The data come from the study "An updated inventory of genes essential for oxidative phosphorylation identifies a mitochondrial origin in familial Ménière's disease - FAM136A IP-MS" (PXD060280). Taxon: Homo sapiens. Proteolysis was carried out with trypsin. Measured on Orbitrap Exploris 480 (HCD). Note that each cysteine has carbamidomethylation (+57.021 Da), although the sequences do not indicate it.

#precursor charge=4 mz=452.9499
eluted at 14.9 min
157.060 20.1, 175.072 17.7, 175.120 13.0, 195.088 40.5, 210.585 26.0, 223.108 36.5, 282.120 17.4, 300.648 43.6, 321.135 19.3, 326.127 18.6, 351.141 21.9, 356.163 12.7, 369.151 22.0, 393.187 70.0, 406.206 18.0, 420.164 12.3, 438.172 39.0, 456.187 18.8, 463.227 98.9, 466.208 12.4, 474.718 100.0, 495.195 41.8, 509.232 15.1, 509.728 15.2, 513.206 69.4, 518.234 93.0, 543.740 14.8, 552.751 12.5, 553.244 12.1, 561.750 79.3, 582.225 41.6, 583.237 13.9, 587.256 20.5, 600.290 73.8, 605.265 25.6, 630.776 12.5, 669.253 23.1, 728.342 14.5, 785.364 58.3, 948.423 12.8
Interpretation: HGSSSGSSSSYGQHGSGSR
Match confidence: 0.90
Modifications: none | Mass error: +13.0 ppm | From protein: Hornerin (HRNR, Q86YZ3) | Organism: Homo sapiens | Measured neutral mass: 1807.770 Da | Stretches of unproven order: H1-G2, S16-S18
Assigned peaks:
157.060 internal-SS-H2O
175.072 internal-SS
175.120 y(1)
195.088 b(2)
223.108 y(5)-H2O²⁺
282.120 b(3)
300.648 y(6)²⁺
351.141 b(4)-H2O
356.163 y(7)-NH3²⁺
369.151 b(4)
393.187 y(8)²⁺
406.206 y(4)
438.172 b(5)-H2O
456.187 b(5)
463.227 y(5)
466.208 y(9)-NH3²⁺
474.718 y(9)²⁺
495.195 b(6)-H2O
509.232 y(10)-H2O²⁺
513.206 b(6)
518.234 y(10)²⁺
552.751 y(11)-H2O²⁺
553.244 y(11)-NH3²⁺
561.750 y(11)²⁺
582.225 b(7)-H2O
600.290 y(6)
605.265 y(12)²⁺
669.253 b(8)-H2O
728.342 y(7)
785.364 y(8)
948.423 y(9)